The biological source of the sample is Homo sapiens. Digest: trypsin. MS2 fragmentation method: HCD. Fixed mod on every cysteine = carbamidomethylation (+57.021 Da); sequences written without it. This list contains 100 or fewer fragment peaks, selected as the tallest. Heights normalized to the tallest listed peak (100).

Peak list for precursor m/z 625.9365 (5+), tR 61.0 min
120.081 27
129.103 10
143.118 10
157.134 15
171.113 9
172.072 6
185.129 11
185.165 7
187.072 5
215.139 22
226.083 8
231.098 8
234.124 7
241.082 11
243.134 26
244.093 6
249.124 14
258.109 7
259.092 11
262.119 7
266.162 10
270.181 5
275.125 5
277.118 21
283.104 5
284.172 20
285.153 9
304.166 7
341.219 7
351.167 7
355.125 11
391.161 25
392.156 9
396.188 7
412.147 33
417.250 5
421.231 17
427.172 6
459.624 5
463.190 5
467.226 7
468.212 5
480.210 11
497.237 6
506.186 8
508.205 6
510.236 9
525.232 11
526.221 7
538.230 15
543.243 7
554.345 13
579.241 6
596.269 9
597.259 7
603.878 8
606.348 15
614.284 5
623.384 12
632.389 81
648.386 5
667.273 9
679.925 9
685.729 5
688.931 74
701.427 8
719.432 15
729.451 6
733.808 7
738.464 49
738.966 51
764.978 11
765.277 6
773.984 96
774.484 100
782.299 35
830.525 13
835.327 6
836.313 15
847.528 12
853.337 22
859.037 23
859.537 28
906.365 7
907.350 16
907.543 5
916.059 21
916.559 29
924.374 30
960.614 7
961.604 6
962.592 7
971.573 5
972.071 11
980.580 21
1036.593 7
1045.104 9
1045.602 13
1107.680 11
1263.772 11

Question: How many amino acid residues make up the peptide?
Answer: Length: 28 residues.

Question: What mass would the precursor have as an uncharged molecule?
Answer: 3124.646 Da, found by subtracting 1.00728 from the m/z and multiplying the difference by 5.

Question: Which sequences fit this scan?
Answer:
1. FENFEDAALEENGLAVIGVFLKLGKHHK (very strong)

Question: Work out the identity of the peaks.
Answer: 120.081 -> imm. F; 129.103 -> y1-H2O; 143.118 -> int(GL-CO); 157.134 -> int(AL-CO); 171.113 -> int(GL); 172.072 -> int(NG); 185.129 -> int(AL); 187.072 -> int(DA); 215.139 -> int(LE-CO); 226.083 -> int(EN-H2O); 231.098 -> int(EE-CO); 234.124 -> int(NF-CO); 241.082 -> int(EE-H2O); 243.134 -> int(LE); 244.093 -> int(EN); 249.124 -> a2; 258.109 -> int(DAA); 259.092 -> int(EE); 262.119 -> int(NF); 266.162 -> y2-H2O; 270.181 -> int(VIG); 275.125 -> int(HH); 277.118 -> b2; 284.172 -> y2; 304.166 -> int(GVF); 341.219 -> int(GLAV); 391.161 -> b3; 417.250 -> int(IGVF); 421.231 -> y3; 459.624 -> y12^3; 506.186 -> int(NFED); 510.236 -> a4; 538.230 -> b4; 554.345 -> y9^2; 603.878 -> y10^2; 606.348 -> y5; 632.389 -> y11^2; 667.273 -> b5; 688.931 -> y12^2; 719.432 -> y6; 738.464 -> y13^2; 738.966 -> y13^2 M+1; 765.277 -> b6-NH3; 773.984 -> y14^2; 774.484 -> y14^2 M+1; 782.299 -> b6; 830.525 -> y15^2; 835.327 -> b7-H2O; 836.313 -> b7-NH3; 847.528 -> y7; 853.337 -> b7; 859.037 -> y16^2; 859.537 -> y16^2 M+1; 906.365 -> b8-H2O; 907.350 -> b8-NH3; 907.543 -> y17-NH3^2; 916.059 -> y17^2; 916.559 -> y17^2 M+1; 924.374 -> b8; 960.614 -> y8; 971.573 -> y18-H2O^2; 972.071 -> y18-NH3^2; 980.580 -> y18^2; 1036.593 -> y19-NH3^2; 1045.104 -> y19^2; 1045.602 -> y19^2 M+1; 1107.680 -> y9; 1263.772 -> y11

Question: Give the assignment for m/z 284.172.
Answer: The ion at m/z 284.172 is y2, corresponding to the last 2 residues (HK), charge 1+.